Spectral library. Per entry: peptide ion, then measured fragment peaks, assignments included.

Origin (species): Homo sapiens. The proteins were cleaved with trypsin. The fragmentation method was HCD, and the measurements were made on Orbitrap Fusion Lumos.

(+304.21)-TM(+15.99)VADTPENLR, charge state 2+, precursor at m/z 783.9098
- 175.12/4 [y1]
- 178.40/2
- 178.41/10
- 230.17/3
- 378.27/2 [a1]
- 402.25/5 [y3]
- 406.26/4 [b1]
- 534.36/3
- 628.34/5 [y5]
- 685.36/5
- 712.36/3 [y6-NH3]
- 729.39/32 [y6]
- 742.91/3
- 751.91/100 [p-CH4SO++]
- 774.43/12 [b5-CH4SO]
- 776.40/3
- 838.43/5 [b5]
- 844.42/2 [y7]
- 875.48/4 [b6-CH4SO]
- 915.45/4 [y8]
- 939.48/3 [b6]
- 1014.52/3 [y9]
- 1071.54/8
- 1097.56/4 [y10-CH4SO]
- 1155.56/2
- 1198.60/2
- 1273.65/2
- 1340.68/5
- 1341.68/14
- 1342.68/16
- 1345.69/10
- 1346.69/12
- 1347.70/15
- 1404.68/2
- 1405.67/5
- 1406.67/5
- 1408.68/3
- 1409.68/3
- 1410.69/4
- 1411.69/5
Assignment confidence: almost certain